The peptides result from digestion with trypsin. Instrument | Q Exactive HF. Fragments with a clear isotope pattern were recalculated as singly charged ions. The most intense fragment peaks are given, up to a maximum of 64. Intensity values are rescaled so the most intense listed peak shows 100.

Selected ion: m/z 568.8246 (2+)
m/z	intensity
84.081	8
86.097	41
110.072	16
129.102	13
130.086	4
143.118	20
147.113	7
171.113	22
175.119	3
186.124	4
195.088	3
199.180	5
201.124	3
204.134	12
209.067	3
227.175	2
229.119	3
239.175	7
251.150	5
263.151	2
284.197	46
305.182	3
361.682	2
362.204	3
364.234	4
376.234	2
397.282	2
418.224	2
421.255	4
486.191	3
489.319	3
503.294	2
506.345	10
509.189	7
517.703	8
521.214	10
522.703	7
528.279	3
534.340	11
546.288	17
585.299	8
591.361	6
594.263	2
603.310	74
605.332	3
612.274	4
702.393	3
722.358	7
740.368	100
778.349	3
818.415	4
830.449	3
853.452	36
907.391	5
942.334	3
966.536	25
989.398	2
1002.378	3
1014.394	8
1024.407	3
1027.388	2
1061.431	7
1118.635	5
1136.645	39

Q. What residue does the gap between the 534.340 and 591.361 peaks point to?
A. gap=57.021; residue=glycine (G); residue mass=57.021

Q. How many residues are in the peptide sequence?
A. Peptide length = 12 residues.

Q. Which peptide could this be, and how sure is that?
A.
1. GILLHGPSGTGK [99%]

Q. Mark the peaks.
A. 740.368 (y(8)), 603.310 (y(7)), 284.197 (b(3)), 86.097 (imm(L/I)), 1136.645 (precursor), 853.452 (y(9)), 966.536 (y(10)), 171.113 (b(2)), 143.118 (a(2)), 546.288 (y(6)), 110.072 (imm(H)), 129.102 (y(1)-H2O), 204.134 (y(2)), 534.340 (b(5)), 506.345 (a(5)), 84.081 (imm(K-NH3)), 585.299 (y(7)-H2O), 147.113 (y(1)), 722.358 (y(8)-H2O), 591.361 (b(6)), 251.150 (internal-LH), 199.180 (internal-IL-CO), 364.234 (internal-LLH), 421.255 (internal-LLHG), 186.124 (y(2)-H2O), 130.086 (y(1)-NH3), 195.088 (internal-HG), 305.182 (y(3)), 362.204 (y(4)), 528.279 (y(6)-H2O), 397.282 (b(4)), 361.682 (y(8)-H2O^2), 418.224 (y(9)-H2O^2), 227.175 (internal-IL)

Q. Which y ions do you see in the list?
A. y1, y2, y3, y4, y6, y7, y8, y9 and y10.

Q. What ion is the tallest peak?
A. Identity of m/z 740.368: y(8) - the last 8 residues (HGPSGTGK), charge 1+.

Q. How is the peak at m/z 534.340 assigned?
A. Assignment for m/z 534.340: b(5), i.e. the first 5 residues (GILLH), charge 1+.